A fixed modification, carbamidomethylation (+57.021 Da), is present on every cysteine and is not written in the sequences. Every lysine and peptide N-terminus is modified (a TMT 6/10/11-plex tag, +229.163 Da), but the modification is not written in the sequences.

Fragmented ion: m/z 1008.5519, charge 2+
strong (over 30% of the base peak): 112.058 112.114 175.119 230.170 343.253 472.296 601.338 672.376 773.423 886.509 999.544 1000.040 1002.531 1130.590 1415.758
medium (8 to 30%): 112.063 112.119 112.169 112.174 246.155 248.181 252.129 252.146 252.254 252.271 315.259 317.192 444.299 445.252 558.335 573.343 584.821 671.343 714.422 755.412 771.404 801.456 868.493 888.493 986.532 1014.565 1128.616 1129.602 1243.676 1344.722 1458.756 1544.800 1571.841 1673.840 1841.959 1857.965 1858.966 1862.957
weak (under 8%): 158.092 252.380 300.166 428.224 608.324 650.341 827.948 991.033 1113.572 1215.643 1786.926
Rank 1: LEEATIQNSSGVLQAAR (confidence 0.99)
Monoisotopic mass: 2015.0850 Da
Matched intensity: 74%
Bond coverage: 15 of 16
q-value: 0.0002
Fragment annotation:
  1000.04 p-NH3(2+)
  601.34 b3
  230.17 tag ion
  343.25 b1
  472.30 b2
  175.12 y1
  1130.59 y11
  672.38 b4
  773.42 b5
  999.54 p-H2O(2+)
  886.51 b6
  1415.76 y14
  1002.53 y10
  1344.72 y13
  1243.68 y12
  1673.84 y16
  1544.80 y15
  315.26 a1
  1014.57 b7
  888.49 y9
  558.34 y5
  317.19 y3
  868.49 b6-H2O
  445.25 y4
  714.42 y7
  1128.62 b8
  801.46 y8
  573.34 a3
  246.16 y2
  444.30 a2
  1571.84 b13
  1458.76 b12
  755.41 b5-H2O
  1113.57 y11-NH3
  428.22 y4-NH3
  158.09 y1-NH3
  1215.64 b9
  300.17 y3-NH3

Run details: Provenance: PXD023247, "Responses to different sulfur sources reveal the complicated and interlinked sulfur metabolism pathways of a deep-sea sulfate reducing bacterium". The sample was sourced from Oceanidesulfovibrio marinus. Cells lysed by sonication in 8 M urea; reduced, alkylated, trypsin digested; TMT labelled, pooled; high-pH reverse-phase fractionation; nanoLC-MS/MS on Q Exactive Plus, NSI positive mode, data-dependent acquisition. The sample: run type: fraction series; strain: CS1; material: cells. Proteolysis was carried out with trypsin. Instrument = Q Exactive Plus; fragmentation = HCD.